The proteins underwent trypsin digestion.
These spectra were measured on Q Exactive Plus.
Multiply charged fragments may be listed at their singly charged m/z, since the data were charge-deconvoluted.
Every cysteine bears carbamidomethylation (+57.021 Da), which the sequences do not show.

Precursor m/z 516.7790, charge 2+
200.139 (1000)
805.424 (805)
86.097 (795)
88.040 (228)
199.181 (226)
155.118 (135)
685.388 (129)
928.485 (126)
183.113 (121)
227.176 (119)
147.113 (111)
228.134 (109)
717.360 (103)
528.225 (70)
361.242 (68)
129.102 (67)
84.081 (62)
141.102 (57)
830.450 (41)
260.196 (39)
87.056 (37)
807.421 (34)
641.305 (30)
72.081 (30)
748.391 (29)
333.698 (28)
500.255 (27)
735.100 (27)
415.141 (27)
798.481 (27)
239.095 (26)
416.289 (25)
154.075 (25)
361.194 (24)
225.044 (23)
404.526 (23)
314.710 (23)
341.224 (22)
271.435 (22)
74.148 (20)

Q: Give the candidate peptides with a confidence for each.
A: NIGCNLTIK
Confidence in the match: very strong, 98%

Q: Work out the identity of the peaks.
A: 147.113 is y_1; 260.196 is y_2; 361.242 is y_3; 805.424 is y_7; 228.134 is b_2; 129.102 is y_1-H2O; 87.056 is a_1; 200.139 is a_2; 84.081 is imm. K-NH3; 86.097 is imm. L/I

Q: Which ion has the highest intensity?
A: The signal at m/z 200.139 is annotated a_2: the first 2 residues (NI), charge 1+, minus CO.

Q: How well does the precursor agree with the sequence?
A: The error is +0.1 ppm, given a calculated m/z of 516.7790.

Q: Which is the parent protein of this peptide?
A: TonB-linked outer membrane protein, SusC/RagA family (SAMN05444388_103393, A0A1M5LAZ5), residues 1078 to 1086.